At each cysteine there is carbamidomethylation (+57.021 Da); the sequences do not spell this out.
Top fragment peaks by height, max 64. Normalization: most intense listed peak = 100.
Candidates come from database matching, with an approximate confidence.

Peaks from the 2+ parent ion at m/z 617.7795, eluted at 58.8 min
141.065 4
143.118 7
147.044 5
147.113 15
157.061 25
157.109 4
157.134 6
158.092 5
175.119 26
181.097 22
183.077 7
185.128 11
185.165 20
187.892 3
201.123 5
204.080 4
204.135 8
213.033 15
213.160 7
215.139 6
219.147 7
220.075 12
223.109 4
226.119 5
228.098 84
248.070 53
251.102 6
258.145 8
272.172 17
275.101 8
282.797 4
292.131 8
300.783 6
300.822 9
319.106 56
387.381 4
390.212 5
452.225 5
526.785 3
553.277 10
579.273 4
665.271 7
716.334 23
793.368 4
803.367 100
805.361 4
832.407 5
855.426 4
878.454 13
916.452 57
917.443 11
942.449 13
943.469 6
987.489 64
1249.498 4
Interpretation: SCAISYTNYR (almost certain)
Molecular formula: C52H79N15O18S
Theoretical neutral mass: 1233.5448 Da
Precursor mass error: -0.3 ppm
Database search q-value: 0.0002
Protein: Lanosterol synthase (Lss, P48450)
Protein's organism: Rattus norvegicus
Marked peaks:
141.065 4 n/a
143.118 7 n/a
147.044 5 n/a
147.113 15 n/a
157.061 25 n/a
157.109 4 y(1)-H2O
157.134 6 int. AI-CO
158.092 5 y(1)-NH3
175.119 26 y(1)
181.097 22 n/a
183.077 7 n/a
185.128 11 int. AI
185.165 20 n/a
187.892 3 n/a
201.123 5 int. IS
204.080 4 n/a
204.135 8 n/a
213.033 15 n/a
213.160 7 n/a
215.139 6 n/a
219.147 7 n/a
220.075 12 a(2)
223.109 4 int. SY-CO
226.119 5 n/a
228.098 84 n/a
248.070 53 b(2)
251.102 6 int. SY
258.145 8 n/a
272.172 17 n/a
275.101 8 n/a
282.797 4 n/a
292.131 8 n/a
300.783 6 n/a
300.822 9 n/a
319.106 56 b(3)
387.381 4 n/a
390.212 5 n/a
452.225 5 y(3)
526.785 3 n/a
553.277 10 y(4)
579.273 4 n/a
665.271 7 n/a
716.334 23 y(5)
793.368 4 n/a
803.367 100 y(6)
805.361 4 n/a
832.407 5 n/a
855.426 4 n/a
878.454 13 n/a
916.452 57 y(7)
917.443 11 n/a
942.449 13 n/a
943.469 6 n/a
987.489 64 y(8)
1249.498 4 n/a

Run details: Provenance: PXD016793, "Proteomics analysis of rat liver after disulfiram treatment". The sample is from Rattus norvegicus. Sample details: strain: Sprague-Dawley; material: liver; treatment: disulfiram; dose: 100 mg/kg body weight; medium: standard diet; time: 12 weeks. Proteins were subjected to digestion with trypsin. Note that the data were acquired on Q Exactive with HCD fragmentation.